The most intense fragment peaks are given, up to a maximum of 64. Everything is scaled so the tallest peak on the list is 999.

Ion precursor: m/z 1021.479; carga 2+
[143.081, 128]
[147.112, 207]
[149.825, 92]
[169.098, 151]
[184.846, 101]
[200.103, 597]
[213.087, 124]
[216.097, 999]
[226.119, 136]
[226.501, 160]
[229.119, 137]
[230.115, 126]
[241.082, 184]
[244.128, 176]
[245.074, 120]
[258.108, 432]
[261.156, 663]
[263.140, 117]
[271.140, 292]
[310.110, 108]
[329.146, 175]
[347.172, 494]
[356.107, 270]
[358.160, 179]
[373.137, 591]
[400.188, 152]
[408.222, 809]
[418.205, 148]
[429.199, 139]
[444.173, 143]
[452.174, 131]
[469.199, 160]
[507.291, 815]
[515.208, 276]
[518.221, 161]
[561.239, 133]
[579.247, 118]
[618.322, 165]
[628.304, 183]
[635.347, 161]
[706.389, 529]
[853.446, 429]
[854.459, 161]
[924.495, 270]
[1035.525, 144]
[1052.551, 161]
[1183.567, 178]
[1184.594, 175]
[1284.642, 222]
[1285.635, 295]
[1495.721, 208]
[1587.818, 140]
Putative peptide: AAQEDLETMQAFAQVFNK with an M+1 precursor
Probability correct: 75%
Alternative assignments: AAQEDLETMQ(+0.98)AFAQVFNK (10%)
Protein match: eIF5-mimic protein 2 (BZW1, Q7L1Q6) | Protein positions: 99-116 | Organism: Homo sapiens
Fragment assignments (top candidate): y4+ at 507.291; y3+ at 408.222; y2+ at 261.156; internal AQ at 200.103; internal QED at 373.137; y6+ at 706.389; internal QAF at 347.172; internal QE at 258.108; y7+ at 853.446; y11+ isotope at 1285.635; b3+ at 271.140; b5+ at 515.208; y8+ at 924.495; y11+ at 1284.642; y1+ at 147.112; b6+ at 628.304; internal EDL at 358.160; y2-NH3+ at 244.128; internal AQE at 329.146; y5-NH3+ at 618.322; y5+ at 635.347; y9+ at 1052.551; b4+ at 400.188; internal QAFA at 418.205; y9-NH3+ at 1035.525; internal AQED at 444.173; internal DL at 229.119; b2+ at 143.081; internal QE-CO at 230.115

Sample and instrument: Source species: Homo sapiens. Proteomic study of a single rheumatoid arthritis patient with inadequate response to DMARDs, sampled before and after 4 months of IL6 receptor inhibition with tocilizumab. Five leukocyte populations (CD14, CD4, CD8, CD19, CD56) were isolated by positive enrichment and profiled, with three replicate runs per population and time point. Recorded for this sample: clinical group: rheumatoid arthritis; material: CD14+ monocytes; treatment: tocilizumab; time: 4 months; method: LC-MS/MS Q Exactive. Fragmentation was done with HCD.